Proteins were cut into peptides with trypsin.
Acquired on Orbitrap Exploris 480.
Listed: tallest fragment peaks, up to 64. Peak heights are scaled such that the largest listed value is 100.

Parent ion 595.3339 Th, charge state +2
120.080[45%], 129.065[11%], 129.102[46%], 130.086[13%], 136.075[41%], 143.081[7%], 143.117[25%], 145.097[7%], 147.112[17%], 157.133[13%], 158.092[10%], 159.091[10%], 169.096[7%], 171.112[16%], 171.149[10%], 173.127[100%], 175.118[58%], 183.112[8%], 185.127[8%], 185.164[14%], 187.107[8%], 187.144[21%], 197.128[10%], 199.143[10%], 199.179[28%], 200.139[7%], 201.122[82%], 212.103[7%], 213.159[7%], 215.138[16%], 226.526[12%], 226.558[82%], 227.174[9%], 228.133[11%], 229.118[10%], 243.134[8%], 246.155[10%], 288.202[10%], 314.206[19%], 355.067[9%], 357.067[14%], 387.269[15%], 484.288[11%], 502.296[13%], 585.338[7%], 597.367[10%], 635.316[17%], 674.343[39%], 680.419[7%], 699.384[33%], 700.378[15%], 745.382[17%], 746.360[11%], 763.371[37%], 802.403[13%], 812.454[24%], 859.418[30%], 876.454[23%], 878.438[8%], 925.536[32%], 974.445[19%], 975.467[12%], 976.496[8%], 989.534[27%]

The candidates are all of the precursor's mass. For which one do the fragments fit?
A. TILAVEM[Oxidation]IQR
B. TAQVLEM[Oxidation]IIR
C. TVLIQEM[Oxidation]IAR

C, sequence TVLIQEM[Oxidation]IAR.

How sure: 99%
Peak labels:
mz,ion
158.092,y1-NH3
173.127,a2
175.118,y1
183.112,b2-H2O
201.122,b2
246.155,y2
314.206,b3
635.316,y5
763.371,y6
812.454,y7-CH4SO
876.454,y7
925.536,y8-CH4SO
989.534,y8